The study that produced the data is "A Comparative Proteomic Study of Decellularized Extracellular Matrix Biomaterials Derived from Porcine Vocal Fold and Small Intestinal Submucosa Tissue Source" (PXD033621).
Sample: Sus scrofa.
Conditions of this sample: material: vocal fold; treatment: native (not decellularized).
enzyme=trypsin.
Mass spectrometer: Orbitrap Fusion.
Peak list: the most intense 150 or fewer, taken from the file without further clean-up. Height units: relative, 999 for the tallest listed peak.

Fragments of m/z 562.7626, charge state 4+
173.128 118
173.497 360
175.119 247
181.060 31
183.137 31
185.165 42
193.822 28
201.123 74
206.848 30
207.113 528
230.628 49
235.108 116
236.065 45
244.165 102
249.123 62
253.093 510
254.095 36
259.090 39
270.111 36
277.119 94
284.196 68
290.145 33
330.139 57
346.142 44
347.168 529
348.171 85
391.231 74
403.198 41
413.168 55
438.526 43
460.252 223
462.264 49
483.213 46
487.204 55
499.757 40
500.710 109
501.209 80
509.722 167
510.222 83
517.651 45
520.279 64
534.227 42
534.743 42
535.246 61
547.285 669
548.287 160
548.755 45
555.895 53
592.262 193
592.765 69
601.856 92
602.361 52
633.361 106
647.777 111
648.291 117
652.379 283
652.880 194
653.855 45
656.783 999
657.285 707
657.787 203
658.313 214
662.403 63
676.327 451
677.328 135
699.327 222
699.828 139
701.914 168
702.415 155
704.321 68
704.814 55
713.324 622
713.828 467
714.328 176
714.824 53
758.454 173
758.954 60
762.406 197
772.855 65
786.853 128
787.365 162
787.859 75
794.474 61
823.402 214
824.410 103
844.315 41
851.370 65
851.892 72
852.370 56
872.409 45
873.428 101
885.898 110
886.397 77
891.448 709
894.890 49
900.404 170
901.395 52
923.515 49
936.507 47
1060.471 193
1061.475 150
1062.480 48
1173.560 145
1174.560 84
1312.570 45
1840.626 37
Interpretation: DHPDLQGHPADEIFESIGDR
Confidence: 99%
Elemental formula: C96H142N28O35 | Theoretical neutral mass: 2247.0192 Da | Precursor error: +0.9 ppm | Explained intensity: 56% | Bonds covered: 12 of 19 | Neutral mass: 2247.021 Da
Peak assignments: y1 = 175.119; y2 = 290.145; y3 = 347.168; y4 = 460.252; y4(2+) = 230.628; y5 = 547.285; y6 = 676.327; y7 = 823.402; b2 = 253.093; b8 = 900.404; b10(2+) = 534.743; b11(2+) = 592.262; b12 = 1312.570; b12(2+) = 656.783; b13(2+) = 713.324; b14(2+) = 786.853; b15(2+) = 851.370; b16(2+) = 894.890; y3-NH3 = 330.139; y6-H2O = 658.313; y7-H2O(2+) = 403.198; b12-H2O(2+) = 647.777; b13-H2O(2+) = 704.321; b13-NH3(2+) = 704.814; b16-H2O(2+) = 885.898; internal SI-CO = 173.128; internal SI = 201.123; internal FE-CO = 249.123; internal FE = 277.119; internal PADE = 413.168; b2+i = 254.095; y3+i = 348.171; y5+i = 548.287; b11(2+)+i = 592.765; b12(2+)+i = 657.285; b12(2+)+2i = 657.787; y6+i = 677.328; b13(2+)+i = 713.828; b13(2+)+2i = 714.328; b13(2+)+3i = 714.824; y7+i = 824.410; b16-H2O(2+)+i = 886.397